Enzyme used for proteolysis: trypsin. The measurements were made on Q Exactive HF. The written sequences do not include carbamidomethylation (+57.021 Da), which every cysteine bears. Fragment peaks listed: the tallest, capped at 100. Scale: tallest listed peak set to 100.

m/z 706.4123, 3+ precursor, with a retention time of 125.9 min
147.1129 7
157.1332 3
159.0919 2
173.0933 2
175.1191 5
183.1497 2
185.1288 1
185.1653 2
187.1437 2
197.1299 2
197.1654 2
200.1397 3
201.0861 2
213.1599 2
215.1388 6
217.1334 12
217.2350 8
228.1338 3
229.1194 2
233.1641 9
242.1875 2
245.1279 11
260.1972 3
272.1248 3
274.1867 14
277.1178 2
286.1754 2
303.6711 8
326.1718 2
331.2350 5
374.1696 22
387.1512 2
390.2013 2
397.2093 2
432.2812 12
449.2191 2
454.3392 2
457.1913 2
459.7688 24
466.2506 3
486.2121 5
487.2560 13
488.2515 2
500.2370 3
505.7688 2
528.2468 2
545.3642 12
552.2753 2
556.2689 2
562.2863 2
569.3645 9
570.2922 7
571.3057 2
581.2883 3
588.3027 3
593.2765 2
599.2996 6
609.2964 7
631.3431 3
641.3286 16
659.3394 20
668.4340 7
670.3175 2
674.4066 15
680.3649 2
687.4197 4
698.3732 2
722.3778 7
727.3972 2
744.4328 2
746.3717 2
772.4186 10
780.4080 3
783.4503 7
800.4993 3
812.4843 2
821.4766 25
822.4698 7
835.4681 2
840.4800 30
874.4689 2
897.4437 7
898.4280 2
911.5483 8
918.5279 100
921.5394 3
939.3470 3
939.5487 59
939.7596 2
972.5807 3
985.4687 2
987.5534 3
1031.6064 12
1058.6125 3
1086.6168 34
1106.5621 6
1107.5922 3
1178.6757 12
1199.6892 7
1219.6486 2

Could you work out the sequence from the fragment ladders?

The precursor is at m/z 706.4123, its charge is 3+, and its neutral mass is 2116.215 Da.

In the y series, reading runs from the C-terminus and begins at water plus a proton (19.018):
y1 147.1129: +128.0951 = K
y2 260.1972: +113.0843 = L/I
y3 331.2350: +71.0378 = A
y4 432.2812: +101.0462 = T
y5 545.3642: +113.0830 = L/I
y6 674.4066: +129.0424 = E
y7 821.4766: +147.0700 = F
y8 918.5279: +97.0513 = P
y9 1031.6064: +113.0785 = L/I
y10 1178.6757: +147.0693 = F
The gap from the last y ion to the whole peptide (MH+) is 938.55, which corresponds to an open gap

Series: b; read from: N-terminus; start: a proton (1.007):
b2 242.1875: +241.1802 = a gap consistent with K + L/I
b4 454.3392: +212.1517 = a gap consistent with L/I + V
b5 569.3645: +115.0253 = D
b6 668.4340: +99.0695 = V
b7 783.4503: +115.0163 = D
b8 840.4800: +57.0297 = G
b9 939.5487: +99.0687 = V
b10 1086.6168: +147.0681 = F
b11 1199.6892: +113.0724 = L/I

Sequence with mass gaps: (241.1802 Da)(212.1517 Da)DVDGVFLPFELTALK. Mass does not tell L from I, so L stands for either.

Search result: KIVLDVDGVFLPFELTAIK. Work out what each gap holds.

241.1802: KI, 241.179 by calculation
212.1517: VL, 212.152 by calculation
The whole peptide comes to 2116.218 Da, against 2116.215 measured.

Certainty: 99%
Interpreted peaks:
147.1129 → y1
260.1972 → y2
331.2350 → y3
432.2812 → y4
545.3642 → y5
674.4066 → y6
821.4766 → y7
918.5279 → y8
459.7688 → y8 2+
1031.6064 → y9
1178.6757 → y10
242.1875 → b2
454.3392 → b4
569.3645 → b5
668.4340 → b6
783.4503 → b7
840.4800 → b8
939.5487 → b9
1086.6168 → b10
1199.6892 → b11
822.4698 → b8-H2O
921.5394 → b9-H2O
812.4843 → a8
911.5483 → a9
157.1332 → internal-AI-CO
173.0933 → internal-TA
185.1288 → internal-AI
185.1653 → internal-IV-CO
187.1437 → internal-LT-CO
197.1299 → internal-LT-H2O
213.1599 → internal-IV
215.1388 → internal-LT
217.1334 → internal-PF-CO
229.1194 → internal-LD
245.1279 → internal-PF
272.1248 → internal-VDG
277.1178 → internal-FE
286.1754 → internal-LTA
374.1696 → internal-PFE
387.1512 → internal-DVDG
390.2013 → internal-FEL
487.2560 → internal-LPFE
588.3027 → internal-PFELT
659.3394 → internal-PFELTA